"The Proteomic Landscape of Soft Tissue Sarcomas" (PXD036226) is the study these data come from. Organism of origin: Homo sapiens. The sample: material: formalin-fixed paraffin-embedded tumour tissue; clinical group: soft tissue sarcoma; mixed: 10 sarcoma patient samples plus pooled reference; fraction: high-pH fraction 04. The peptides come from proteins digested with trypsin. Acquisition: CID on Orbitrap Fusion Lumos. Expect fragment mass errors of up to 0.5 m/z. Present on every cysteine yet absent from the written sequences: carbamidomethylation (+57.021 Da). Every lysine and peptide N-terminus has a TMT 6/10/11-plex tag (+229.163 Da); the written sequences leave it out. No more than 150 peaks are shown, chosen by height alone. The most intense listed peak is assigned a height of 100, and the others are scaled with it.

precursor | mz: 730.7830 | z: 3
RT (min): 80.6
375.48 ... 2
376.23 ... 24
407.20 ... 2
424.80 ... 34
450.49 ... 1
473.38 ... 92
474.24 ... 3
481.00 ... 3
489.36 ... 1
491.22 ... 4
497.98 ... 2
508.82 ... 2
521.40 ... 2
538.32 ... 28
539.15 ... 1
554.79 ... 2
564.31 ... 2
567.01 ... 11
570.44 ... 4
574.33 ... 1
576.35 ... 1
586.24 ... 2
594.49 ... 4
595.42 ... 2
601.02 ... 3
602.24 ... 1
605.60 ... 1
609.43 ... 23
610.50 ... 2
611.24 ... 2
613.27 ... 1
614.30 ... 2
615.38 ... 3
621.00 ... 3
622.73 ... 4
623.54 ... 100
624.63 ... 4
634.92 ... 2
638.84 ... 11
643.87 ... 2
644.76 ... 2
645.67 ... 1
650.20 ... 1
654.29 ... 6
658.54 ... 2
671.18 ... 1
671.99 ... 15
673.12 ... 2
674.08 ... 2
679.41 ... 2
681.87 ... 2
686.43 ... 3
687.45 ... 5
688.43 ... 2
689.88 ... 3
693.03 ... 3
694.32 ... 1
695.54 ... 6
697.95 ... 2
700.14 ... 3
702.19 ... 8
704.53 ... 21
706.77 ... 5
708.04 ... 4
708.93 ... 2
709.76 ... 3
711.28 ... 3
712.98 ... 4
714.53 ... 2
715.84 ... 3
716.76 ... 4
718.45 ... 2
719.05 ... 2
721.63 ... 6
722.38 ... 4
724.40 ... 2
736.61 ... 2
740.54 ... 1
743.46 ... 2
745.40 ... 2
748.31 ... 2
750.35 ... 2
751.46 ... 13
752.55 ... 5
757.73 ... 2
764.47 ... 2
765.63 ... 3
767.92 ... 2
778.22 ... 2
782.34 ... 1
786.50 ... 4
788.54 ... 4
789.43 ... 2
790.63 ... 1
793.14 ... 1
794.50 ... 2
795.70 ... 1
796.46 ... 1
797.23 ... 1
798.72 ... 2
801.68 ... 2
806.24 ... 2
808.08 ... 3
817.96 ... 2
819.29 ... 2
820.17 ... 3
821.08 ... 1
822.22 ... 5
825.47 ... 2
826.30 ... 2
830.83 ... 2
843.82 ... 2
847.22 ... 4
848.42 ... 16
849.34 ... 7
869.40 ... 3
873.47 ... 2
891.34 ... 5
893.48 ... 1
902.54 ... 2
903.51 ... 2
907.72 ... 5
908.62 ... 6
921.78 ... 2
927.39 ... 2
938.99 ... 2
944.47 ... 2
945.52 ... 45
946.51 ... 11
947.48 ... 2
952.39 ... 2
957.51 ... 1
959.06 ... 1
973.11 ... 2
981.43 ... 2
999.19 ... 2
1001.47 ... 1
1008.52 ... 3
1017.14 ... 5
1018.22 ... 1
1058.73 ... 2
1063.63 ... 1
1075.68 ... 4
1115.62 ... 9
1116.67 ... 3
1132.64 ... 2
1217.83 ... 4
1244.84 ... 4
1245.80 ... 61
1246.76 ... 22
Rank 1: unknown
Precursor neutral mass: 2189.327 Da